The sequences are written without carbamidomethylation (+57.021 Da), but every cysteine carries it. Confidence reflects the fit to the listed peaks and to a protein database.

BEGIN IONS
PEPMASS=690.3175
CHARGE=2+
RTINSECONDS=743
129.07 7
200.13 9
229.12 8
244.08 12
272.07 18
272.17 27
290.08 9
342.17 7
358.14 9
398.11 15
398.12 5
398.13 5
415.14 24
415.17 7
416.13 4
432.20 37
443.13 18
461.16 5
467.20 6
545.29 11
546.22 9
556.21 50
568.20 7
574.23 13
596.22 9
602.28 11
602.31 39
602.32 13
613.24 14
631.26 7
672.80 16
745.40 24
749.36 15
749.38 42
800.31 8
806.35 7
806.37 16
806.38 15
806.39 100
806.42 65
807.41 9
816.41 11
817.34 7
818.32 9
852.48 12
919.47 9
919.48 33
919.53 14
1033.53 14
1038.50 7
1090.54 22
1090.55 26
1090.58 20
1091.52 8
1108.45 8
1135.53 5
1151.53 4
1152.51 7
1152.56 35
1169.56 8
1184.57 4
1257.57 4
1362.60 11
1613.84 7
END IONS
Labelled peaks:
- 272.17: y2 +PR
- 432.20: y3 +C
- 545.29: y4 +I
- 602.31: y5 +G
- 749.38: y6 +F
- 806.39: y7 +G
- 919.48: y8 +L
- 1033.53: y9 +N
- 1090.55: y10 +G
- 290.08: b2 +EC
- 574.23: b5 +GNL
- 631.26: b6 +G
- 1108.45: b10
- 415.17: y3-NH3
- 272.07: b2-H2O
- 443.13: b4-H2O
- 556.21: b5-H2O
- 613.24: b6-H2O
- 817.34: b8-H2O
- 818.32: b8-NH3
Leading candidate: ECGNLGFGICPR 99%
Theoretical neutral mass: 1378.6122 Da
Precursor error: +6.0 ppm
Bond coverage: 9 of 11
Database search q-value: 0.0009

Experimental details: The proteins had been digested by trypsin. Data were collected on TripleTOF 5600.